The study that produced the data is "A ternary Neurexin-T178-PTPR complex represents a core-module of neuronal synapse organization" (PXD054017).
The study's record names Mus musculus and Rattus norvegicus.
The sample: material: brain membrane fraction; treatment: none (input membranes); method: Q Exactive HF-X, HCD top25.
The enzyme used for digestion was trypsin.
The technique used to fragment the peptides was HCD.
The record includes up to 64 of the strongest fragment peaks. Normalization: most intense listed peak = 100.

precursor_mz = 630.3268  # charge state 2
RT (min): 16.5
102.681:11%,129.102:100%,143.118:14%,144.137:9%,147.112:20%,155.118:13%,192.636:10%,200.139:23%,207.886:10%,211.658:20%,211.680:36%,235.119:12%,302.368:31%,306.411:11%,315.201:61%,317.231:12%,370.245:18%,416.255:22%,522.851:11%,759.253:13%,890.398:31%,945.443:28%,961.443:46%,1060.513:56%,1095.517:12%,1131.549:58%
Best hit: KAVASEEETPAK (prob. 0.99)
Modified residues: none
Mass error: -1.1 ppm
Bond coverage: 6 of 11
Measured neutral mass: 1258.639 Da
Identified fragments: {"129.102": "y1-H2O", "147.112": "y1", "200.139": "b2", "315.201": "y3", "370.245": "b4", "890.398": "y8", "945.443": "b9", "961.443": "y9", "1060.513": "y10", "1095.517": "b11-H2O", "1131.549": "y11"}